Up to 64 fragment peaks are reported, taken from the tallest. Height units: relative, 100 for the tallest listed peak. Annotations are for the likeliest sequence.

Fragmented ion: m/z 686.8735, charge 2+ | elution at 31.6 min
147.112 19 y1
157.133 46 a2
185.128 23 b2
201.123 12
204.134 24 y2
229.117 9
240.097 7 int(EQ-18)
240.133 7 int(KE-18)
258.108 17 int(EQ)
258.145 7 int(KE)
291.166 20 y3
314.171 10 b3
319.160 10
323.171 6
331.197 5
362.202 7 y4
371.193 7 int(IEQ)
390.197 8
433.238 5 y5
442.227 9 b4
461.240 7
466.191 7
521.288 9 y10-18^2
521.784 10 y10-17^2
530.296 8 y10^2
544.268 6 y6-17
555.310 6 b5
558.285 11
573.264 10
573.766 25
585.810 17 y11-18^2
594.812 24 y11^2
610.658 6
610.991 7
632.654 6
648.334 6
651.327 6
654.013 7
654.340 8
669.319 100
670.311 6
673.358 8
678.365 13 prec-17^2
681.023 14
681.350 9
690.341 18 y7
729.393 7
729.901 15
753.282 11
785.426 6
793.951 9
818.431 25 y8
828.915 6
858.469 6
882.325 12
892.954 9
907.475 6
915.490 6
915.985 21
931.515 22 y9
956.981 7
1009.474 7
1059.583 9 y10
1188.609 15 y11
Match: AIEQLKEQAASGK [very high, 99%]
Mods: none; Calculated monoisotopic mass: 1371.7358 Da; Error: -2.4 ppm; Explained intensity: 48%; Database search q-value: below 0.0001

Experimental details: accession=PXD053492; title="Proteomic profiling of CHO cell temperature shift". The analysed material came from Cricetulus griseus. Recorded for this sample: strain: CHO-K1 (monoclonal antibody producing); material: cells; medium: SFM-II; treatment: temperature shift to 31 °C. Protease used: trypsin. Fragmentation: HCD; instrument: Orbitrap Eclipse.